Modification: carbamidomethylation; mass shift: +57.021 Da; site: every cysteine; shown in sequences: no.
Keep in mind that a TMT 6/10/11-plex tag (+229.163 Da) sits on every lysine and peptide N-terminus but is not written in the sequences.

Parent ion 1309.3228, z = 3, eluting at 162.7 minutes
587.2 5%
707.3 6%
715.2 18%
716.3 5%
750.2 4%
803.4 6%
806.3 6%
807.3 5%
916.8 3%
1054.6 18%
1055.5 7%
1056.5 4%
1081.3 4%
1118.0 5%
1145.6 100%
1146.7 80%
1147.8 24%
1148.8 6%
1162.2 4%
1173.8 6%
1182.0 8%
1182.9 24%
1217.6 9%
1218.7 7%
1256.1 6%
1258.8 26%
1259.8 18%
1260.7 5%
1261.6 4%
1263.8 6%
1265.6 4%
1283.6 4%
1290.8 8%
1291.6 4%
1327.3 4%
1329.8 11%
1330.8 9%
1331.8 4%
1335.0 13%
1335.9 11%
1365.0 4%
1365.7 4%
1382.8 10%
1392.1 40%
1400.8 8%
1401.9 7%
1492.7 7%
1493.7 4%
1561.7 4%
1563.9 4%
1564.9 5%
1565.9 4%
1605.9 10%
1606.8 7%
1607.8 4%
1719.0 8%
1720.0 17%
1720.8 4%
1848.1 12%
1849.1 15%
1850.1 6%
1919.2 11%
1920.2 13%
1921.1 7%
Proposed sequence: GTAQQPEIYFQLLEASNNEYAALPEIVQEQM[Oxidation]R (confidence 99%)
Molecular formula: C170[13C]4H270N43[15N]O57S
Theoretical neutral mass: 3924.9407 Da
Mass error: +1.5 ppm
Matched intensity: 60%
Bonds covered: 13 of 31
Order not shown by the fragments: G1-I8, Y9-Q11, S16-E19, P24-I26, Q28-R32
Peak assignments:
587.2 5% [?]
707.3 6% [y5]
715.2 18% [?]
716.3 5% [?]
750.2 4% [?]
803.4 6% [?]
806.3 6% [y6]
807.3 5% [?]
916.8 3% [?]
1054.6 18% [b8]
1055.5 7% [b8 13C]
1056.5 4% [?]
1081.3 4% [?]
1118.0 5% [?]
1145.6 100% [y9]
1146.7 80% [y9 13C]
1147.8 24% [?]
1148.8 6% [?]
1162.2 4% [?]
1173.8 6% [?]
1182.0 8% [b19^2]
1182.9 24% [?]
1217.6 9% [b9 or y21^2]
1218.7 7% [?]
1256.1 6% [?]
1258.8 26% [y10]
1259.8 18% [y10 13C]
1260.7 5% [?]
1261.6 4% [?]
1263.8 6% [b20^2]
1265.6 4% [?]
1283.6 4% [?]
1290.8 8% [?]
1291.6 4% [?]
1327.3 4% [?]
1329.8 11% [y11]
1330.8 9% [y11 13C]
1331.8 4% [?]
1335.0 13% [b22^2]
1335.9 11% [?]
1365.0 4% [?]
1365.7 4% [?]
1382.8 10% [?]
1392.1 40% [?]
1400.8 8% [y12]
1401.9 7% [y12 13C]
1492.7 7% [b11]
1493.7 4% [b11 13C]
1561.7 4% [?]
1563.9 4% [y13]
1564.9 5% [y13 13C]
1565.9 4% [?]
1605.9 10% [b12]
1606.8 7% [b12 13C]
1607.8 4% [?]
1719.0 8% [b13]
1720.0 17% [?]
1720.8 4% [?]
1848.1 12% [b14]
1849.1 15% [b14 13C]
1850.1 6% [?]
1919.2 11% [b15]
1920.2 13% [b15 13C]
1921.1 7% [?]

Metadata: The analysed material came from Paratrimastix pyriformis. The sample: material: cells; tmt channels: differential centrifugation subcellular fractions (LOPIT). The protease here was trypsin. Peptides were fragmented with CID and the spectra were recorded on Orbitrap Fusion. The fragment scans are low resolution (about ±0.5 m/z).